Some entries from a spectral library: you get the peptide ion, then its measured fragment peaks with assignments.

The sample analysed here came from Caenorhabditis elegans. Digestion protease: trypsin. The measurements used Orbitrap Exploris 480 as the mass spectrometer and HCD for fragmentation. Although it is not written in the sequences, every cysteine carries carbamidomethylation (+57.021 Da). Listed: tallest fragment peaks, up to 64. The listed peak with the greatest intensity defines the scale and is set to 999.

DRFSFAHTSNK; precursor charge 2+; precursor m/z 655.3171
129.102 107 y1-H2O
147.112 54 y1
175.118 138
209.139 39
255.108 27 b2-NH3
261.153 70 y2
298.118 71
316.128 85
326.112 62
344.123 96
348.189 93 y3
417.205 39
425.180 84
431.203 87 b7 2+
449.233 118 y4
481.726 72 b8 2+
489.233 54
501.714 26
507.229 30
516.237 71 b9-H2O 2+
525.240 52 b9 2+
568.261 34
573.256 60 b10-H2O 2+
579.783 26
581.741 37
582.259 87 b10 2+
582.755 110
586.294 51 y5
591.268 64
592.266 89
597.803 148 y10 2+
613.772 36
621.280 67
621.780 705
622.783 999
628.787 28
637.303 60
637.802 86
640.294 28 y6-NH3
645.766 100
646.310 252 precursor-H2O 2+
646.804 271 precursor-NH3 2+
653.301 33 b5
724.337 135 b6
732.322 71
796.319 118
803.362 98
804.390 92 y7
833.408 33
861.402 148 b7
867.358 208
902.426 47
918.419 29
932.124 24
934.450 34 a8
944.442 32 b8-H2O
945.434 32 b8-NH3
962.454 51 b8
966.424 80
977.463 193
1021.483 25 y9-NH3
1049.472 25 b9
1068.454 30
1164.509 40
Confidence: very strong, 99%